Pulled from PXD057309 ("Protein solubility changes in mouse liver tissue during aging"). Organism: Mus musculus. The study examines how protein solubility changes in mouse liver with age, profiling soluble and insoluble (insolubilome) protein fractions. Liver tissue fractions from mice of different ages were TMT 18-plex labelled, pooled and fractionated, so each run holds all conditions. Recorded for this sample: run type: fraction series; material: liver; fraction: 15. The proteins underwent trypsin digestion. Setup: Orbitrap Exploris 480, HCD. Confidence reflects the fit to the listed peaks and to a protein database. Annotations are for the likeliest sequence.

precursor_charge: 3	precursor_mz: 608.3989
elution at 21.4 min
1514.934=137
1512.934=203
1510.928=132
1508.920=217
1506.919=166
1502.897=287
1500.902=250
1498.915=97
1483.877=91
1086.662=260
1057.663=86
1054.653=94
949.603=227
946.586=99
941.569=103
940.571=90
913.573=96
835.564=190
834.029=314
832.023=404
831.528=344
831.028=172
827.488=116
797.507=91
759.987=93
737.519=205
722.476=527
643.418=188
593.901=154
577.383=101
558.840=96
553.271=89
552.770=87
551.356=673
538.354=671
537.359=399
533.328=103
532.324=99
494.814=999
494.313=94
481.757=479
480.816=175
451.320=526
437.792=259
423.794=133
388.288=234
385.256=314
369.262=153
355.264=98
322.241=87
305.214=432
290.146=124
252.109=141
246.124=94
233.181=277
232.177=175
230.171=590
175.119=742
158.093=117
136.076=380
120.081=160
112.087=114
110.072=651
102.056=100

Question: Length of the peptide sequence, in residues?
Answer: It has 8 residues.

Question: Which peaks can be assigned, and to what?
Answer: 110.072 is immonium H, 305.214 is tag ion, 369.262 is b1(2+), 437.792 is b2(2+), 451.320 is y1, 494.814 is b3(2+), 538.354 is y2, 551.356 is b4(2+), 643.418 is b6(2+), 722.476 is y4, 737.519 is b1, 835.564 is y5, 949.603 is y6, 1086.662 is y7

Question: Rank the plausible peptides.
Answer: (tmtpro)-K(tmtpro)HNLLASK(tmtpro)
Chance of being right: 99%

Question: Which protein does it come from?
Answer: Spectrin beta chain, non-erythrocytic 1 (Sptbn1, Q62261), residues 1478 to 1485.

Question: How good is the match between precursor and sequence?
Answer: Referenced to the computed m/z of 608.3943, the error is +7.6 ppm.

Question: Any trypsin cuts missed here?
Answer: The number of missed sites is 1: after K1.

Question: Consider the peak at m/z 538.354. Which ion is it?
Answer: For m/z 538.354, the assignment is y2: the last 2 residues (SK), charge 1+.